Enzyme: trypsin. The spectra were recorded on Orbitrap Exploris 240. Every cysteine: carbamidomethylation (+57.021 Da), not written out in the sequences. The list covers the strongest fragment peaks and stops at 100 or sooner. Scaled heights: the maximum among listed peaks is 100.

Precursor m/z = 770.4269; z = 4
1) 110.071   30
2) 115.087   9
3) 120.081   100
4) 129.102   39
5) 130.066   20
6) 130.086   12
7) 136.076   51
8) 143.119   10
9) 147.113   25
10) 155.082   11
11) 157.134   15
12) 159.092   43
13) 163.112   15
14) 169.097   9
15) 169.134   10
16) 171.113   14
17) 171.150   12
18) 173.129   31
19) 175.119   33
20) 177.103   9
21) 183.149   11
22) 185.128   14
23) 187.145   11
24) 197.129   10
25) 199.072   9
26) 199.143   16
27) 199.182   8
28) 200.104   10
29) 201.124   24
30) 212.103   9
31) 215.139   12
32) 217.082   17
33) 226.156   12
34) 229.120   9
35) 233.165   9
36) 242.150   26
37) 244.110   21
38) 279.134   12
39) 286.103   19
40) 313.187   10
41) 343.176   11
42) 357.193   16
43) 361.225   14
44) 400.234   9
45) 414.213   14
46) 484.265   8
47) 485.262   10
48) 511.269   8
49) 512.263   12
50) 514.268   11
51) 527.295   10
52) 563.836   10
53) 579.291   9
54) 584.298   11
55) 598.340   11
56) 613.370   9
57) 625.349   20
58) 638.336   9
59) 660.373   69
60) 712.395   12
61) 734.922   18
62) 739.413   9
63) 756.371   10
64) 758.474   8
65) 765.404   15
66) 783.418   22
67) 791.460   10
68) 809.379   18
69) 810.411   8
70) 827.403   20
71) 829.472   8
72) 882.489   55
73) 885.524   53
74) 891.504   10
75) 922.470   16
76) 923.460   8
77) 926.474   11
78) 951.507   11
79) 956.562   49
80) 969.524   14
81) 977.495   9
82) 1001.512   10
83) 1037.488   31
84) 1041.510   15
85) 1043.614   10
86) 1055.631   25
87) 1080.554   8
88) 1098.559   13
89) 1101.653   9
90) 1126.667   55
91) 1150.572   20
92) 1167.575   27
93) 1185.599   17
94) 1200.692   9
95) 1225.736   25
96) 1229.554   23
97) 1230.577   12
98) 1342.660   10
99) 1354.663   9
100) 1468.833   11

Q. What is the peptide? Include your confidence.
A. LFNHLSAVSESIQALGWVAVAPKPGPYVK
Assignment confidence: secure, 99%

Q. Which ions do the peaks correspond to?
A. 110.071 -> H immonium, 120.081 -> F immonium, 129.102 -> y1-18, 130.086 -> y1-17, 136.076 -> Y immonium, 143.119 -> internal-AV-28, 147.113 -> y1, 155.082 -> internal-PG, 157.134 -> internal-AL-28, 159.092 -> W immonium, 169.097 -> internal-AP, 171.113 -> internal-AV, 173.129 -> internal-LS-28, 185.128 -> internal-AL, 199.072 -> internal-SE-18, 200.104 -> internal-QA, 201.124 -> internal-LS, 217.082 -> internal-SE, 226.156 -> internal-PK, 233.165 -> a2, 242.150 -> internal-IQ, 244.110 -> internal-GW, 313.187 -> internal-IQA, 343.176 -> internal-GWV, 357.193 -> b3-18, 414.213 -> internal-GWVA, 484.265 -> a4, 485.262 -> b9(2+), 512.263 -> b4, 514.268 -> internal-PGPYV, 563.836 -> y11(2+), 584.298 -> b11-18(2+), 613.370 -> y12(2+), 625.349 -> b5, 660.373 -> y6, 734.922 -> y14(2+), 765.404 -> b7-18, 783.418 -> b7, 791.460 -> y15(2+), 882.489 -> b8, 885.524 -> y8, 951.507 -> b9-18, 956.562 -> y9, 969.524 -> b9, 1055.631 -> y10, 1080.554 -> b10-18, 1098.559 -> b10, 1126.667 -> y11, 1167.575 -> b11-18, 1185.599 -> b11, 1225.736 -> y12, 1468.833 -> y14
Likely co-fragmented peptide: VVIGMDVAASEFFR (2+, m/z 770.89): 175.119 -> y1, 199.143 -> b2, 756.371 -> y6, 827.403 -> y7, 926.474 -> y8, 1041.510 -> y9, 1342.660 -> y12